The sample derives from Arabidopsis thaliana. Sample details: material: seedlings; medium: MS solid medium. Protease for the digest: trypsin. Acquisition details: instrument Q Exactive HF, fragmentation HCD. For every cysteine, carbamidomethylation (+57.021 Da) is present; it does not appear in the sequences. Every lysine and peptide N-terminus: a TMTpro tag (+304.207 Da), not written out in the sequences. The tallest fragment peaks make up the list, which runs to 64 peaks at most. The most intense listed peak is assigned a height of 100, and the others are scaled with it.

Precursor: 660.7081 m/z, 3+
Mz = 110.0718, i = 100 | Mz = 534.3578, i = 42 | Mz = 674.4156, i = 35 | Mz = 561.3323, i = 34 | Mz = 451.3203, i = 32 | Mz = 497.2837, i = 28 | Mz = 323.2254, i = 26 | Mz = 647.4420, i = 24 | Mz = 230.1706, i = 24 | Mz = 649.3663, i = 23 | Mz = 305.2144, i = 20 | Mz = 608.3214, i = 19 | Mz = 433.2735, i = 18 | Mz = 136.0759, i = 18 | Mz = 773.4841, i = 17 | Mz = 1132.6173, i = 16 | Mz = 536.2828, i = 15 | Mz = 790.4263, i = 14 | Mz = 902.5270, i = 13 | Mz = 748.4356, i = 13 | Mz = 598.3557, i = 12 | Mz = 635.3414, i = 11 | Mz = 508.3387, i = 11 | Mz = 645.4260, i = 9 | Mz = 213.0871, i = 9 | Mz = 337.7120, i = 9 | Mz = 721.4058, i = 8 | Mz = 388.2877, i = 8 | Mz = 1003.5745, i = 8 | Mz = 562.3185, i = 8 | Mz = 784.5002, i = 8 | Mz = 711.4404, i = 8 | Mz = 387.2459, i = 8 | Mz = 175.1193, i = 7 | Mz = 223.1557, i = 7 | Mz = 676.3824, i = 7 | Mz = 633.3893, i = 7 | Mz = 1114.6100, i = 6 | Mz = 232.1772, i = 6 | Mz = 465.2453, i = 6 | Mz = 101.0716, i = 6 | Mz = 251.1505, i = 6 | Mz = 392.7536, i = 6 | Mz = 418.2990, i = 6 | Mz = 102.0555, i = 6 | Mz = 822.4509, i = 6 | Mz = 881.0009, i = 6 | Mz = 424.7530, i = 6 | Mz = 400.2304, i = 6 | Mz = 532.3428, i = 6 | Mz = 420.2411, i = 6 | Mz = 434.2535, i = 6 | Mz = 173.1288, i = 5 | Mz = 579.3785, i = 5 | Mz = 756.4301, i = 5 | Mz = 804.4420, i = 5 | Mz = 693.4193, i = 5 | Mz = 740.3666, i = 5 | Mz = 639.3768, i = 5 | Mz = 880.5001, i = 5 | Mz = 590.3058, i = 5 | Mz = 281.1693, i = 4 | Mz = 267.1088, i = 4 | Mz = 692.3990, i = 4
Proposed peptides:
* QQIVETEHLM[Oxidation]K [99%]
PTMs: oxidation on M10
Molecular formula: C74[13C]14H148N18[15N]4O26S
Calculated mass: 1979.1007 Da
Matched intensity: 53%
Bonds covered: 10 of 10
Observed mass: 1979.102 Da
Fragment assignments:
Mz = 110.0718, i = 100, id = imm H | Mz = 534.3578, i = 42, id = y2-CH4SO | Mz = 674.4156, i = 35, id = b3 | Mz = 561.3323, i = 34, id = b2 | Mz = 451.3203, i = 32, id = y1 | Mz = 497.2837, i = 28, id = none | Mz = 323.2254, i = 26, id = none | Mz = 647.4420, i = 24, id = y3-CH4SO | Mz = 230.1706, i = 24, id = none | Mz = 649.3663, i = 23, id = none | Mz = 305.2144, i = 20, id = intact tag | Mz = 608.3214, i = 19, id = none | Mz = 433.2735, i = 18, id = b1 | Mz = 136.0759, i = 18, id = none | Mz = 773.4841, i = 17, id = b4 | Mz = 1132.6173, i = 16, id = b7 | Mz = 536.2828, i = 15, id = none | Mz = 790.4263, i = 14, id = none | Mz = 902.5270, i = 13, id = b5 | Mz = 748.4356, i = 13, id = none | Mz = 598.3557, i = 12, id = y2 | Mz = 635.3414, i = 11, id = b8(2+) | Mz = 508.3387, i = 11, id = none | Mz = 645.4260, i = 9, id = none | Mz = 213.0871, i = 9, id = none | Mz = 337.7120, i = 9, id = none | Mz = 721.4058, i = 8, id = none | Mz = 388.2877, i = 8, id = none | Mz = 1003.5745, i = 8, id = b6 | Mz = 562.3185, i = 8, id = none | Mz = 784.5002, i = 8, id = y4-CH4SO | Mz = 711.4404, i = 8, id = y3 | Mz = 387.2459, i = 8, id = none | Mz = 175.1193, i = 7, id = none | Mz = 223.1557, i = 7, id = none | Mz = 676.3824, i = 7, id = none | Mz = 633.3893, i = 7, id = none | Mz = 1114.6100, i = 6, id = b7-H2O | Mz = 232.1772, i = 6, id = none | Mz = 465.2453, i = 6, id = none | Mz = 101.0716, i = 6, id = imm Q | Mz = 251.1505, i = 6, id = none | Mz = 392.7536, i = 6, id = y4-CH4SO(2+) | Mz = 418.2990, i = 6, id = none | Mz = 102.0555, i = 6, id = imm E | Mz = 822.4509, i = 6, id = none | Mz = 881.0009, i = 6, id = none | Mz = 424.7530, i = 6, id = y4(2+) | Mz = 400.2304, i = 6, id = none | Mz = 532.3428, i = 6, id = none | Mz = 420.2411, i = 6, id = none | Mz = 434.2535, i = 6, id = none | Mz = 173.1288, i = 5, id = none | Mz = 579.3785, i = 5, id = none | Mz = 756.4301, i = 5, id = none | Mz = 804.4420, i = 5, id = none | Mz = 693.4193, i = 5, id = none | Mz = 740.3666, i = 5, id = none | Mz = 639.3768, i = 5, id = parent-CH4SO(3+) | Mz = 880.5001, i = 5, id = none | Mz = 590.3058, i = 5, id = none | Mz = 281.1693, i = 4, id = none | Mz = 267.1088, i = 4, id = none | Mz = 692.3990, i = 4, id = none